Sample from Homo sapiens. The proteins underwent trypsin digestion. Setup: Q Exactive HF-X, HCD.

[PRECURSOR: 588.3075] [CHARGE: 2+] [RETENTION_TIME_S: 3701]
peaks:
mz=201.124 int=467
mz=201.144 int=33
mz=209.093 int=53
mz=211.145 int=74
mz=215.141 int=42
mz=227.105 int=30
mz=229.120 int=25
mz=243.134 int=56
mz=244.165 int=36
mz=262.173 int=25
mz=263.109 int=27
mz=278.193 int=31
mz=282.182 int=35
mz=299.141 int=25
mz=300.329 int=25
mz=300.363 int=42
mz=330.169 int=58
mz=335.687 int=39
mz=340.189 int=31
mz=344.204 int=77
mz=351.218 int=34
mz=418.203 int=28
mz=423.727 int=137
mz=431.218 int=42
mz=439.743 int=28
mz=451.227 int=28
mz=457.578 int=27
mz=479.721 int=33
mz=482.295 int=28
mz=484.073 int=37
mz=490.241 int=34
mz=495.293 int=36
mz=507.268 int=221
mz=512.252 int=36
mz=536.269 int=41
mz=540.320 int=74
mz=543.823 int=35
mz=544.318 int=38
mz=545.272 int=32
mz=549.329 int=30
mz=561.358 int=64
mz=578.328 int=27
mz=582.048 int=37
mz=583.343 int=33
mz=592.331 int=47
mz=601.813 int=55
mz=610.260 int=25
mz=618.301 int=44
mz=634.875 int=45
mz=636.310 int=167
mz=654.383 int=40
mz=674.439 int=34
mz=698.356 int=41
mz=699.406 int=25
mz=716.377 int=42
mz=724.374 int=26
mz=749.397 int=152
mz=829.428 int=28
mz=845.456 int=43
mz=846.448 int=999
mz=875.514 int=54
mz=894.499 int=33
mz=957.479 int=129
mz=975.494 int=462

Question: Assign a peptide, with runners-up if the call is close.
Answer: TVEPLEYYR[+6.0201] - 99%

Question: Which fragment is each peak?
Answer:
201.124 → b2
209.093 → int EP-H2O
211.145 → int PL
215.141 → int LE-CO
227.105 → int EP
229.120 → int VE
243.134 → int LE
330.169 → b3
340.189 → int EPL
344.204 → y2
423.727 → y6++
490.241 → y3-NH3
507.268 → y3
618.301 → y4-H2O
636.310 → y4
749.397 → y5
829.428 → y6-NH3
846.448 → y6
957.479 → y7-H2O
975.494 → y7

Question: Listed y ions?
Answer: y2, y3, y4, y5, y6 and y7.

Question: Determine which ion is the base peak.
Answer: The identity of the m/z 846.448 peak is y6: the last 6 residues (PLEYYR), charge 1+.

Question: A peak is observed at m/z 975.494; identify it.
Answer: That's y7 at m/z 975.494, in other words the last 7 residues (EPLEYYR), charge 1+.